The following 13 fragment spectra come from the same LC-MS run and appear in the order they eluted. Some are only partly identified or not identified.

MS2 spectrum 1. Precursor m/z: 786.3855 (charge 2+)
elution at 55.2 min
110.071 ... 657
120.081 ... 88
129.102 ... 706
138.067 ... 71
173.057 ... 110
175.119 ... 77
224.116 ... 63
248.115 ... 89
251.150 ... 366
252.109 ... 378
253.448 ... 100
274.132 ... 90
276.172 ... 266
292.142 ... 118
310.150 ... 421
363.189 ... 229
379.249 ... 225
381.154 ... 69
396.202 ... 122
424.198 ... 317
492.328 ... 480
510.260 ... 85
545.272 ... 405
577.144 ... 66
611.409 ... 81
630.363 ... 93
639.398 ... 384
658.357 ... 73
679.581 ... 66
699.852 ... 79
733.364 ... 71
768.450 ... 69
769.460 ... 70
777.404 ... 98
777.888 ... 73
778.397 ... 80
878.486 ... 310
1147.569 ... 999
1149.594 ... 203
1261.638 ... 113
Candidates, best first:
1. ATHNPGDTFPLGSTR at M+1 (prob. 0.90)
Modifications: none
Intensity explained: 43%
Taxon: Nematostella vectensis
Observed mass: 1570.756 Da (M+1 peak)
Marked peaks:
- 175.119: y(1)
- 276.172: y(2)
- 630.363: y(6)
- 878.486: y(8)
- 1147.569: y(11)
- 1261.638: y(12)
- 699.852: y(13)++
- 310.150: b(3)
- 424.198: b(4)
- 292.142: b(3)-H2O
- 396.202: a(4)
- 110.071: imm H
- 120.081: imm F

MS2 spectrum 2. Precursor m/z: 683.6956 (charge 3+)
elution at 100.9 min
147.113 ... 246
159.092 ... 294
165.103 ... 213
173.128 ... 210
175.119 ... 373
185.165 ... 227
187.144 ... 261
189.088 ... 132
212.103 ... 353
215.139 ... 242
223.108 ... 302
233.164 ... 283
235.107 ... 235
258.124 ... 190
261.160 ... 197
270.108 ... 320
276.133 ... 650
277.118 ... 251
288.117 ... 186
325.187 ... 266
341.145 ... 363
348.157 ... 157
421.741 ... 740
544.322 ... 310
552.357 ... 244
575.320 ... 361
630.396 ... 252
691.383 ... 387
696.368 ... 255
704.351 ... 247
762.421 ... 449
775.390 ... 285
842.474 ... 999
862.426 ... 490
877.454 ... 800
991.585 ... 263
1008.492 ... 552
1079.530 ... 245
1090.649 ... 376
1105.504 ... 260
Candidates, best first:
1. YPNIELSFEIPDKNQIK at M+1 (prob. 0.60)
Observed mass: 2048.065 Da (M+1 peak)
Marked peaks:
- 147.113: y(1)
- 630.396: y(5)
- 842.474: y(7)
- 421.741: y(7)++

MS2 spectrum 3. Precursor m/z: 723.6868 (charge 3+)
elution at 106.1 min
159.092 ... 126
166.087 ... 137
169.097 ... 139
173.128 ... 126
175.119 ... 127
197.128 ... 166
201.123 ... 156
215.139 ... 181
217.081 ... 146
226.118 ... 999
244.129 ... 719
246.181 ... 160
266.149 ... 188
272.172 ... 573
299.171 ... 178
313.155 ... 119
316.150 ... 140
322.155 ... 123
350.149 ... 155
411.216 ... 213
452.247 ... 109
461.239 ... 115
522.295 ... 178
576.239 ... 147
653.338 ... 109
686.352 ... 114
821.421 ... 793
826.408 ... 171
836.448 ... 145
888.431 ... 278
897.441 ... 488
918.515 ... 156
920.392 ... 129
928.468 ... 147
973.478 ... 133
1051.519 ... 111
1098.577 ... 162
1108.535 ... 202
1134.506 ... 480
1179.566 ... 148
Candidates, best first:
1. GSVMPPASVYAGTEPAMFEVK at M+1 (prob. 0.99)
Modifications: none
Intensity explained: 54%
Taxon: Nematostella vectensis
Observed mass: 2168.039 Da (M+1 peak)
Marked peaks:
- 246.181: y(2)
- 522.295: y(4)
- 653.338: y(5)
- 821.421: y(7)
- 411.216: y(7)++
- 1051.519: y(9)
- 1108.535: y(10)
- 1179.566: y(11)
- 897.441: y(17)++
- 244.129: b(3)
- 826.408: b(9)
- 888.431: y(17)-H2O++
- 226.118: b(3)-H2O
- 169.097: int(PA)
- 266.149: int(PPA)
- 452.247: int(PPASV)

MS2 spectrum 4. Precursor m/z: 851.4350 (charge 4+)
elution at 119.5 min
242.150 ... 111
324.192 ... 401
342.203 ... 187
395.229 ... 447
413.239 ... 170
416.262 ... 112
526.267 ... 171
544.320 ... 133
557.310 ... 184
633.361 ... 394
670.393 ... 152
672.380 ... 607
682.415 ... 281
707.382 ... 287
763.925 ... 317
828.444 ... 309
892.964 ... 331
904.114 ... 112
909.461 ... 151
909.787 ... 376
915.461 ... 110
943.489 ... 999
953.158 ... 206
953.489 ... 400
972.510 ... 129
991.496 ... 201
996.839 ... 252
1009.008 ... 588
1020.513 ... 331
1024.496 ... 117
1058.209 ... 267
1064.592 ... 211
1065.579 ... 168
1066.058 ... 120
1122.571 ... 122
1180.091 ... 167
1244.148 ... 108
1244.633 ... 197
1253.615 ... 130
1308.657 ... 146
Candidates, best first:
1. EVLAMIQEKDNLMTEELGRDLNSVQQLQR at M+2 (prob. 0.95)
Modifications: none
Intensity explained: 66%
Taxon: Nematostella vectensis
Observed mass: 3401.711 Da (M+2 peak)
Marked peaks:
- 416.262: y(3)
- 544.320: y(4)
- 672.380: y(5)
- 707.382: y(12)++
- 763.925: y(13)++
- 828.444: y(14)++
- 892.964: y(15)++
- 943.489: y(16)++
- 1009.008: y(17)++
- 1122.571: y(19)++
- 1180.091: y(20)++
- 1308.657: y(22)++
- 915.461: y(23)+++
- 996.839: y(25)+++
- 1020.513: y(26)+++
- 1058.209: y(27)+++
- 342.203: b(3)
- 413.239: b(4)
- 324.192: b(3)-H2O
- 395.229: b(4)-H2O
- 526.267: b(5)-H2O
- 1253.615: b(11)-H2O
- 242.150: int(IQ)

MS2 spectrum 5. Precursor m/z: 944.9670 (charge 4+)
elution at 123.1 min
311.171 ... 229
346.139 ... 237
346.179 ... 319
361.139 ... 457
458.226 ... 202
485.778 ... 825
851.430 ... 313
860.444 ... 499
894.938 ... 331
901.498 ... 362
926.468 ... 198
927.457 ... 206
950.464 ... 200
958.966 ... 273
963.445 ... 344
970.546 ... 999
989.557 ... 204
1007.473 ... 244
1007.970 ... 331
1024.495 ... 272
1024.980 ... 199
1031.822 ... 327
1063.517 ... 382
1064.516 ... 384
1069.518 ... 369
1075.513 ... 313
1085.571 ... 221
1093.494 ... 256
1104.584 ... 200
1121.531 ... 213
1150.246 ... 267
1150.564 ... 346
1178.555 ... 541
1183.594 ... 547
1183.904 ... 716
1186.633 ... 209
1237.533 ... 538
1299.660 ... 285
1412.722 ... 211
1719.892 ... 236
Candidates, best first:
1. NLTEILSQRDEISQTMQSSLDEATDPWGVKVER at M+1 (prob. 0.85)
Modifications: none
Intensity explained: 37%
Taxon: Nematostella vectensis
Observed mass: 3775.839 Da (M+1 peak)
Marked peaks:
- 970.546: y(8)
- 485.778: y(8)++
- 1085.571: y(9)
- 1186.633: y(10)
- 851.430: y(15)++
- 894.938: y(16)++
- 958.966: y(17)++
- 1024.495: y(18)++
- 1183.594: y(31)+++
- 458.226: b(4)
- 1299.660: b(11)
- 1412.722: b(12)
- 950.464: y(17)-NH3++
- 311.171: b(3)-H2O

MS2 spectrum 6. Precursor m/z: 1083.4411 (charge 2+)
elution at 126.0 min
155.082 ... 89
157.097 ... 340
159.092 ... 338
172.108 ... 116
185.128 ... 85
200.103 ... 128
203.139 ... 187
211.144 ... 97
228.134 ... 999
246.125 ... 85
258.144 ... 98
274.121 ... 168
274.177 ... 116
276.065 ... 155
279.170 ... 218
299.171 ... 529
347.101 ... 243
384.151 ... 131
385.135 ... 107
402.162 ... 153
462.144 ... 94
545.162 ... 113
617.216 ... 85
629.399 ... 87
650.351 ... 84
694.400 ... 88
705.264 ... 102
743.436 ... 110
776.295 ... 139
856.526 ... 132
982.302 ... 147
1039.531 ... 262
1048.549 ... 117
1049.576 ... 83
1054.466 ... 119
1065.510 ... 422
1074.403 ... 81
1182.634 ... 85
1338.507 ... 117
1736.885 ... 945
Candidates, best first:
1. QASDC(+57.02)YNC(+57.02)LKDWC(+57.02)N(+0.98)AFL (prob. 0.85)
Modifications: carbamidomethylation on C5, carbamidomethylation on C8, carbamidomethylation on C13 and deamidation on N14
Intensity explained: 26%
Taxon: Nematostella vectensis
Observed mass: 2164.868 Da
Marked peaks:
- 279.170: y(2)
- 1054.466: y(8)
- 200.103: b(2)
- 402.162: b(4)
- 384.151: b(4)-H2O
- 385.135: b(4)-NH3
- 545.162: b(5)-NH3
- 982.302: b(8)-NH3
- 1338.507: b(11)-NH3
- 172.108: a(2)
- 347.101: int(C(+57.02)N(+0.98)A)
- 462.144: int(DWC(+57.02))
- 159.092: imm W

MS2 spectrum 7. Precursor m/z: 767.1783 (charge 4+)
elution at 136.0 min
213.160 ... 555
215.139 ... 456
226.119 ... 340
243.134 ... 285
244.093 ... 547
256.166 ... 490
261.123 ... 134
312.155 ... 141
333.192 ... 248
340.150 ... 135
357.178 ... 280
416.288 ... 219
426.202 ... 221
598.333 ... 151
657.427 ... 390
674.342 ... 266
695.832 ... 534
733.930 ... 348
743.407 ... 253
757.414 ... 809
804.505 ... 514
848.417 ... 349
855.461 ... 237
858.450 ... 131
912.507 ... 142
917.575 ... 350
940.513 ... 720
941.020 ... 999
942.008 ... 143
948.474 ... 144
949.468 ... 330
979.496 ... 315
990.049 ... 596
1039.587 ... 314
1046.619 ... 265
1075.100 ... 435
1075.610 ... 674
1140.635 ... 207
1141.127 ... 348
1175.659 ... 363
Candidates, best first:
1. VLEDLTLMAVVGIEDPIREKVPEAIWK at M+2 (prob. 0.90)
Modifications: none
Intensity explained: 42%
Taxon: Nematostella vectensis
Observed mass: 3064.684 Da (M+2 peak)
Marked peaks:
- 333.192: y(2)
- 743.407: y(6)
- 855.461: y(14)++
- 940.513: y(16)++
- 990.049: y(17)++
- 1039.587: y(18)++
- 1075.100: y(19)++
- 1140.635: y(20)++
- 213.160: b(2)
- 256.166: int(VVG)
- 941.020: y(16)++ iso1
- 1075.610: y(19)++ iso1
- 1141.127: y(20)++ iso1

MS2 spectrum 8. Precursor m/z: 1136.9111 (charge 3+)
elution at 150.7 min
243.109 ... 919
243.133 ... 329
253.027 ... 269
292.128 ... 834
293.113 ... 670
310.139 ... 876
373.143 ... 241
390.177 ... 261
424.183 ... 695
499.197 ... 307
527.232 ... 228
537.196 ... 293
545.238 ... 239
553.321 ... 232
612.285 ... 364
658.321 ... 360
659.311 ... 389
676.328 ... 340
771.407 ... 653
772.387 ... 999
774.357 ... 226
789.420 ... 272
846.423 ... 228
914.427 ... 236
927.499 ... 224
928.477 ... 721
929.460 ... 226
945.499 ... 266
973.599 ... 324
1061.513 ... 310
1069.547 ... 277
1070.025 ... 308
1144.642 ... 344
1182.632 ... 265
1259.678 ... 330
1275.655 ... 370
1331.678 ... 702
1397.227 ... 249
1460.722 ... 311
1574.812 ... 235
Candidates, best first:
1. MLENEIQWLLNFESSSNLDNGPPLLAGHLR at M+1 (prob. 0.85)
Modifications: none
Intensity explained: 15%
Taxon: Nematostella vectensis
Observed mass: 3407.711 Da (M+1 peak)
Marked peaks:
- 553.321: y(5)
- 973.599: y(9)
- 1144.642: y(11)
- 1259.678: y(12)
- 1069.547: y(20)++
- 1182.632: y(22)++
- 1275.655: y(23)++
- 1460.722: y(26)++

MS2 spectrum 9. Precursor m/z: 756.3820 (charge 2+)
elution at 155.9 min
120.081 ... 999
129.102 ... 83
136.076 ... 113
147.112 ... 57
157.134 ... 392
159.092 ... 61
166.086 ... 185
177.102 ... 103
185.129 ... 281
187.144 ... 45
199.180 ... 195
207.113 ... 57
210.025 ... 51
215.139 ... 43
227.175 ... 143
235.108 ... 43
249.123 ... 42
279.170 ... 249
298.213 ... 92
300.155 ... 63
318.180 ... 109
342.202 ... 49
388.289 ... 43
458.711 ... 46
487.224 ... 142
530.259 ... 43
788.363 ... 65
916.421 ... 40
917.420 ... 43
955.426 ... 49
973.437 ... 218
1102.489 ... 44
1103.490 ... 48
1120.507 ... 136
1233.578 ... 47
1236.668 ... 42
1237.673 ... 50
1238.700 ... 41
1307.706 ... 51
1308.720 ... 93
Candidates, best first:
1. LADGC(+57.02)TGLQGFLIF (prob. 0.99)
Modifications: carbamidomethylation on C5
Intensity explained: 70%
Observed mass: 1510.749 Da
Peptide ends: one end was not made by the enzyme
Marked peaks:
- 166.086: y(1)
- 279.170: y(2)
- 185.129: b(2)
- 300.155: b(3)
- 788.363: b(8)
- 916.421: b(9)
- 973.437: b(10)
- 1120.507: b(11)
- 1233.578: b(12)
- 955.426: b(10)-H2O
- 1102.489: b(11)-H2O
- 1103.490: b(11)-NH3
- 157.134: a(2)
- 199.180: int(LI-CO)
- 227.175: int(LI)
- 318.180: int(GFL)
- 120.081: imm F
- 917.420: b(9) iso1

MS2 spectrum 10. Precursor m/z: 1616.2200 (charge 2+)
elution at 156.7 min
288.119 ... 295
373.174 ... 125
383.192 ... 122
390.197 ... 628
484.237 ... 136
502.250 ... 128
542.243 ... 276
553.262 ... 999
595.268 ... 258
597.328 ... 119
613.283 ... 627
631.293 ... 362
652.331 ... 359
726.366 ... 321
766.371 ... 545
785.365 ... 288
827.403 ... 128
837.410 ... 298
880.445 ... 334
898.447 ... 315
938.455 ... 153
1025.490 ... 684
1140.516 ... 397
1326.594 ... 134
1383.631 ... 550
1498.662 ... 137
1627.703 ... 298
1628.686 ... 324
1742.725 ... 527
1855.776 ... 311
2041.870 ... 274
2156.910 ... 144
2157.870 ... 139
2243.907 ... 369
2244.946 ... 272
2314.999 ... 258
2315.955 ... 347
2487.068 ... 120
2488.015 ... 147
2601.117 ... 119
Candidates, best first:
1. ETISEALTAASDWLDEDGWDSTANVYNEK at M+1 (prob. 0.99)
Modifications: none
Intensity explained: 78%
Taxon: Nematostella vectensis
Observed mass: 3230.425 Da (M+1 peak)
Marked peaks:
- 390.197: y(3)
- 553.262: y(4)
- 652.331: y(5)
- 766.371: y(6)
- 837.410: y(7)
- 938.455: y(8)
- 1025.490: y(9)
- 1140.516: y(10)
- 1326.594: y(11)
- 1383.631: y(12)
- 1498.662: y(13)
- 1627.703: y(14)
- 1742.725: y(15)
- 1855.776: y(16)
- 2041.870: y(17)
- 2156.910: y(18)
- 2243.907: y(19)
- 2314.999: y(20)
- 2487.068: y(22)
- 631.293: b(6)
- 373.174: y(3)-NH3
- 542.243: b(5)-H2O
- 613.283: b(6)-H2O
- 726.366: b(7)-H2O
- 827.403: b(8)-H2O
- 898.447: b(9)-H2O
- 288.119: int(SEA)

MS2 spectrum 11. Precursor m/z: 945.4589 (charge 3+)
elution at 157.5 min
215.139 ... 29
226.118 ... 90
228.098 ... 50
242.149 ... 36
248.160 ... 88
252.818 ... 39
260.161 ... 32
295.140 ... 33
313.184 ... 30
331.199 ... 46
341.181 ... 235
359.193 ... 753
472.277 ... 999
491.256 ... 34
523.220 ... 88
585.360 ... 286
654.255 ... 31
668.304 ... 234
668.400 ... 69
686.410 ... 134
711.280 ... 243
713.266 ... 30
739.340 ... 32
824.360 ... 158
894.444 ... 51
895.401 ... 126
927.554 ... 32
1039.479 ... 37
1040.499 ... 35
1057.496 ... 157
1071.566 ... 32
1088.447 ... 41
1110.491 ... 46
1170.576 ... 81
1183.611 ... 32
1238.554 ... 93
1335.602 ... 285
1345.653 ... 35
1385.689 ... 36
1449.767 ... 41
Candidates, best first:
1. LGFTQFAEYLVDLPGASQALGMC(+57.02)DTK at M+2 (prob. 0.90)
Modifications: carbamidomethylation on C23
Intensity explained: 37%
Taxon: Nematostella vectensis
Observed mass: 2833.355 Da (M+2 peak)
Marked peaks:
- 248.160: y(2)
- 523.220: y(4)
- 654.255: y(5)
- 711.280: y(6)
- 824.360: y(7)
- 895.401: y(8)
- 1110.491: y(10)
- 1238.554: y(12)
- 1335.602: y(13)
- 668.304: y(13)++
- 894.444: b(8)
- 1057.496: b(9)
- 1170.576: b(10)
- 1039.479: b(9)-H2O
- 226.118: int(PGA)
- 242.149: int(ALG)

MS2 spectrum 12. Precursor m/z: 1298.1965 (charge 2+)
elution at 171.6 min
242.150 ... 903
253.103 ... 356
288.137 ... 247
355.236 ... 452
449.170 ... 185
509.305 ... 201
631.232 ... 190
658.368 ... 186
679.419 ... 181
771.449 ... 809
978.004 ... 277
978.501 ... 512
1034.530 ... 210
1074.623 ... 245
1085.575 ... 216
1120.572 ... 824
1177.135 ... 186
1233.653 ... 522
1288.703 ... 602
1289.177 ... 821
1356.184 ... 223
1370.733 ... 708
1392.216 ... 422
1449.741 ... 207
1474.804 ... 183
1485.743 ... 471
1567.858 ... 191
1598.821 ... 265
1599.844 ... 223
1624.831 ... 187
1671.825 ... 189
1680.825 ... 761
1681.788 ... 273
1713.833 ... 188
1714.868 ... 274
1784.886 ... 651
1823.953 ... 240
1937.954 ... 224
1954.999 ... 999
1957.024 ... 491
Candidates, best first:
1. LQLATIGIADIDHLFSDLANALNR at M+1 (prob. 0.99)
Modifications: none
Intensity explained: 69%
Taxon: Nematostella vectensis
Observed mass: 2594.378 Da (M+1 peak)
Marked peaks:
- 658.368: y(6)
- 771.449: y(7)
- 1120.572: y(10)
- 1233.653: y(11)
- 1370.733: y(12)
- 1485.743: y(13)
- 1598.821: y(14)
- 1713.833: y(15)
- 1784.886: y(16)
- 1954.999: y(18)
- 978.004: y(18)++
- 1034.530: y(19)++
- 1177.135: y(22)++
- 242.150: b(2)
- 355.236: b(3)
- 1474.804: b(14)
- 1823.953: b(17)
- 1937.954: y(18)-NH3
- 509.305: b(5)-H2O
- 679.419: b(7)-H2O
- 1288.703: precursor-H2O++
- 1289.177: precursor-NH3++
- 978.501: y(18)++ iso1

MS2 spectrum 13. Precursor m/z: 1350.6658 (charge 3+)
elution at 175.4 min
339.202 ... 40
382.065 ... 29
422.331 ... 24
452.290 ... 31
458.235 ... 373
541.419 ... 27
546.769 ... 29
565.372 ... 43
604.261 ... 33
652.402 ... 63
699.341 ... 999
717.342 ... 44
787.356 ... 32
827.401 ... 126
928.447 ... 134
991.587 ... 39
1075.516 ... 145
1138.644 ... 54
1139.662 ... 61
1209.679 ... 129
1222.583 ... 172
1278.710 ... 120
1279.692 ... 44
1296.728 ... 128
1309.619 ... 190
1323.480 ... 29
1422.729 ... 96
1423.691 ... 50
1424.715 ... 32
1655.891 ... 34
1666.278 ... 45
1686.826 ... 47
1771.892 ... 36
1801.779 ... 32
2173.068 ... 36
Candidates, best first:
1. IPQILSPELFASPYVDELSMMTYLSFFTQPGSPGER at M+2 (prob. 0.99)
Modifications: none
Intensity explained: 84%
Taxon: Nematostella vectensis
Observed mass: 4048.976 Da (M+2 peak)
Marked peaks:
- 458.235: y(4)
- 699.341: y(7)
- 827.401: y(8)
- 928.447: y(9)
- 1075.516: y(10)
- 1222.583: y(11)
- 1309.619: y(12)
- 1686.826: y(15)
- 339.202: b(3)
- 452.290: b(4)
- 565.372: b(5)
- 652.402: b(6)
- 991.587: b(9)
- 1138.644: b(10)
- 1209.679: b(11)
- 1296.728: b(12)
- 1655.891: b(15)
- 1278.710: b(12)-H2O
- 1279.692: b(12)-NH3
- 604.261: int(PYVDE)
- 717.342: int(PYVDEL)

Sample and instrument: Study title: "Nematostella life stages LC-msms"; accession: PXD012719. The analysed material came from Nematostella vectensis. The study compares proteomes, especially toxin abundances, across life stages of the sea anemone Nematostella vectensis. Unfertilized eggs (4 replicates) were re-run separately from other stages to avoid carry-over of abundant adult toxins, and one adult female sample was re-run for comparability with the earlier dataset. The protease here was trypsin. Instrument used: Q Exactive. Fragmentation used: HCD.